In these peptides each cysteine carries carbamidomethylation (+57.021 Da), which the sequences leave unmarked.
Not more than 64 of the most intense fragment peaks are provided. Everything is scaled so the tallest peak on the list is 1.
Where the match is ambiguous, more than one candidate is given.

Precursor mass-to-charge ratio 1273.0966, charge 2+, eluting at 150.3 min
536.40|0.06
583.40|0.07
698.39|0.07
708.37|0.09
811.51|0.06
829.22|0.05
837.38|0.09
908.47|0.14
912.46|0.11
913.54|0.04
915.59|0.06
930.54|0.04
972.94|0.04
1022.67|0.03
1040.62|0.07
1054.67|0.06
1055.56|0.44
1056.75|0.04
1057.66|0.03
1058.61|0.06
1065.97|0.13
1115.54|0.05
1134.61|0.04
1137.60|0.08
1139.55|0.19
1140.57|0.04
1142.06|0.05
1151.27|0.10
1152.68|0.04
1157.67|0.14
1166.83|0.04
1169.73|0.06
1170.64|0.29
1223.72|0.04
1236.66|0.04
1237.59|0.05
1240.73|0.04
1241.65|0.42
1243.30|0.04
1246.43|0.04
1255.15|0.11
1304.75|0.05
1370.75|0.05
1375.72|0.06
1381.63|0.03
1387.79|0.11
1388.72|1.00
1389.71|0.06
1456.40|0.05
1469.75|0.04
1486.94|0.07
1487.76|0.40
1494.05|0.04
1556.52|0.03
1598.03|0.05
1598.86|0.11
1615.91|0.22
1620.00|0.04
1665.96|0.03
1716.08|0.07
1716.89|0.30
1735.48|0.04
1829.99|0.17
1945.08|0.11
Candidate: EDAVWDLTQVFADFAEGDFHPK(+8)
Certainty: very strong, 99%
Close rivals: none
Formula: C111[13C]6H161N25[15N]2O37 | Precursor error: +3.8 ppm | Protein: Uncharacterized protein SAV0968 (SAV0968, Q99VC2) | Taxon: Staphylococcus aureus | Precursor neutral mass: 2544.179 Da | Order not fixed by the main ion series: E1-D2, G17-D18, F19-K22
Annotated peaks: 536.40 is y4; 583.40 is b5-H2O; 698.39 is b6-H2O; 708.37 is y6; 811.51 is b7-H2O; 837.38 is y7; 908.47 is y8; 912.46 is b8-H2O; 913.54 is b8-H2O M+1; 915.59 is y16++; 930.54 is b8; 972.94 is y17++; 1040.62 is b9-H2O; 1055.56 is y9; 1056.75 is y9 M+1; 1058.61 is b9; 1065.97 is y18++; 1115.54 is y19++; 1139.55 is b10-H2O; 1151.27 is y20++; 1152.68 is y10-H2O; 1157.67 is b10; 1170.64 is y10; 1223.72 is y11-H2O; 1241.65 is y11; 1304.75 is b11; 1370.75 is y12-H2O; 1375.72 is b12; 1388.72 is y12; 1389.71 is y12 M+1; 1469.75 is y13-H2O; 1487.76 is y13; 1598.86 is y14-NH3; 1615.91 is y14; 1716.89 is y15; 1829.99 is y16; 1945.08 is y17

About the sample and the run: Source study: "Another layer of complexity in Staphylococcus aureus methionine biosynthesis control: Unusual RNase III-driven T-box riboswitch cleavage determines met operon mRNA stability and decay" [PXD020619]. The sample was prepared from Staphylococcus aureus subsp. aureus str. Newman. The sample was digested using trypsin. The spectra were recorded with CID fragmentation. The fragment scans are low resolution (about ±0.5 m/z).